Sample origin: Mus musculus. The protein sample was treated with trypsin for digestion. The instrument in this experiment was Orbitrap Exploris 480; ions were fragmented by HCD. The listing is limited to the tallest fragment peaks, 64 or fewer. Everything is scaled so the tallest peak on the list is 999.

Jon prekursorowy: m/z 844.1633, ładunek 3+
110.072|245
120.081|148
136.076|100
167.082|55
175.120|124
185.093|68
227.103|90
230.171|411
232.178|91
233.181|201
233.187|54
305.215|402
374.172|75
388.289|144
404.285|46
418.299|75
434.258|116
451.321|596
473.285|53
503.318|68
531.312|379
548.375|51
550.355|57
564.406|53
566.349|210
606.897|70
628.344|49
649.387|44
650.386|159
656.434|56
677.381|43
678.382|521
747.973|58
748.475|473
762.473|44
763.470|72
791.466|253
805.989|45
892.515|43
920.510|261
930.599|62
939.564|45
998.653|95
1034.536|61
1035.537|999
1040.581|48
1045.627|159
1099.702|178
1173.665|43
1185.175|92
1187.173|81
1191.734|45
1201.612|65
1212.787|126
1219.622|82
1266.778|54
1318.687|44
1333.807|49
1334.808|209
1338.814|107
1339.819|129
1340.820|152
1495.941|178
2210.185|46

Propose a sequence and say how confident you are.
[+304.2071]-PEFLEDPSVLTK[+304.2071]DK[+304.2071]
ID confidence: 0.99
Alternatives: none found

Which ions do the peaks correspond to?
* 451.321 = y1
* 566.349 = y2
* 998.653 = y3
* 1099.702 = y4
* 550.355 = y4++
* 1212.787 = y5
* 606.897 = y5++
* 656.434 = y6++
* 1495.941 = y8
* 748.475 = y8++
* 805.989 = y9++
* 531.312 = b2
* 678.382 = b3
* 791.466 = b4
* 920.510 = b5
* 1035.537 = b6
* 1219.622 = b8
* 1318.687 = b9
* 1040.581 = b13++
* 1201.612 = b8-H2O
* 503.318 = a2
* 650.386 = a3
* 763.470 = a4
* 892.515 = a5
* 167.082 = int PS-H2O
* 185.093 = int PS
* 649.387 = int TK[+304.2071]D
* 762.473 = int LTK[+304.2071]D
* 930.599 = int PSVLTK[+304.2071]
* 120.081 = imm F
* 305.215 = whole tag